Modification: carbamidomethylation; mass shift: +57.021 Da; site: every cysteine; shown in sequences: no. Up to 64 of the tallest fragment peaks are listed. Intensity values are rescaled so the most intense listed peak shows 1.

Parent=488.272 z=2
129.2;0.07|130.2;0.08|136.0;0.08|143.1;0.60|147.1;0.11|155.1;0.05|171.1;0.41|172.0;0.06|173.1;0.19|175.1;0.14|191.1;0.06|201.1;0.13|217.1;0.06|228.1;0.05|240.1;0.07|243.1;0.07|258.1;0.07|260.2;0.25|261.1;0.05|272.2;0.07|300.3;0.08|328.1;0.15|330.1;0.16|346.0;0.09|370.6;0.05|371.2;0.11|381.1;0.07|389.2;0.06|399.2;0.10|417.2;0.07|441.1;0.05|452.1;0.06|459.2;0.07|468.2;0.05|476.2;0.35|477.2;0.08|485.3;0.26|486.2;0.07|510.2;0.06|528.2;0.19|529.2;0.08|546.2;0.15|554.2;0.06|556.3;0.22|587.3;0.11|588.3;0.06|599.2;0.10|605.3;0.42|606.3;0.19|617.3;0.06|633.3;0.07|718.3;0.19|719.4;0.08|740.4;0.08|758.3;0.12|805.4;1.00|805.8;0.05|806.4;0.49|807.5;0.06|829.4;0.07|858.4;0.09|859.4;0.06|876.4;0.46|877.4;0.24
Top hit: VASLESEIK
Certainty: firm
PTMs: none | Chemical formula: C42H74N10O16 | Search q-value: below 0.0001 | Residues whose order the peaks leave open: none
Peak annotations:
129.2;0.07 ?|130.2;0.08 ?|136.0;0.08 ?|143.1;0.60 a2|147.1;0.11 y1|155.1;0.05 ?|171.1;0.41 b2|172.0;0.06 ?|173.1;0.19 ?|175.1;0.14 ?|191.1;0.06 ?|201.1;0.13 ?|217.1;0.06 ?|228.1;0.05 ?|240.1;0.07 b3-18|243.1;0.07 y2-17|258.1;0.07 b3|260.2;0.25 y2|261.1;0.05 ?|272.2;0.07 ?|300.3;0.08 ?|328.1;0.15 ?|330.1;0.16 ?|346.0;0.09 ?|370.6;0.05 ?|371.2;0.11 b4|381.1;0.07 ?|389.2;0.06 y3|399.2;0.10 ?|417.2;0.07 ?|441.1;0.05 ?|452.1;0.06 ?|459.2;0.07 y4-17|468.2;0.05 ?|476.2;0.35 y4|477.2;0.08 y4 13C|485.3;0.26 ?|486.2;0.07 ?|510.2;0.06 ?|528.2;0.19 ?|529.2;0.08 ?|546.2;0.15 ?|554.2;0.06 ?|556.3;0.22 ?|587.3;0.11 b6|588.3;0.06 ?|599.2;0.10 ?|605.3;0.42 y5|606.3;0.19 y5 13C|617.3;0.06 ?|633.3;0.07 ?|718.3;0.19 y6|719.4;0.08 y6 13C|740.4;0.08 ?|758.3;0.12 ?|805.4;1.00 y7|805.8;0.05 ?|806.4;0.49 ?|807.5;0.06 ?|829.4;0.07 b8|858.4;0.09 y8-18|859.4;0.06 ?|876.4;0.46 y8|877.4;0.24 y8 13C

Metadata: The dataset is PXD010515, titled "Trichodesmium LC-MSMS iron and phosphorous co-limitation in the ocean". Sampled organism(s): Trichodesmium erythraeum IMS101. Recorded for this sample: strain: IMS101. Proteins were proteolysed with trypsin. Acquired on Orbitrap Fusion. Expect fragment mass errors of up to 0.5 m/z.